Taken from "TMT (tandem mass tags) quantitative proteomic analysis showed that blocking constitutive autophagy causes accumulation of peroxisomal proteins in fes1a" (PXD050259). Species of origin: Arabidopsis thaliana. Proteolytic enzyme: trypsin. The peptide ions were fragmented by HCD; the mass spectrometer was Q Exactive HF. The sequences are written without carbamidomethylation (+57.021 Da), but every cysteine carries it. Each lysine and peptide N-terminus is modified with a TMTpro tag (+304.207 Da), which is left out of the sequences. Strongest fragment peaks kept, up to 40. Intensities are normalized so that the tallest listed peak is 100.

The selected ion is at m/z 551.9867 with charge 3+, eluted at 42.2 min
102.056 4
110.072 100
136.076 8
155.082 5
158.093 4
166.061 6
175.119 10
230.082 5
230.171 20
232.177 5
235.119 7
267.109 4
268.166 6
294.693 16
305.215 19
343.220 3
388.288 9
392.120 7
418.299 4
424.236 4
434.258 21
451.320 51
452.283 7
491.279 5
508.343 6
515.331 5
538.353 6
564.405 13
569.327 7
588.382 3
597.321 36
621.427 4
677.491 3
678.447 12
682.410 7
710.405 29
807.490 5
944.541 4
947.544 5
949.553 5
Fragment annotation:
- imm. E, 102.056
- imm. H, 110.072
- imm. Y, 136.076
- int HE, 267.109
- cleaved tag, 305.215
- b4++, 424.236
- b1, 434.258
- y1, 451.320
- y2, 564.405
- a2, 569.327
- b2, 597.321
- y3, 621.427
- y4, 678.447
- a3, 682.410
- b3, 710.405
- y5, 807.490
- y6, 944.541
Proposed sequence: EYIHEGGLK
Assignment confidence: very high, 99%
Not ruled out: none
Chemical formula: C63[13C]14H122N14[15N]4O21
Monoisotopic mass: 1652.9383 Da
Mass error: -0.0 ppm
Matched intensity: 68%
Backbone bonds with an ion: 8 of 8
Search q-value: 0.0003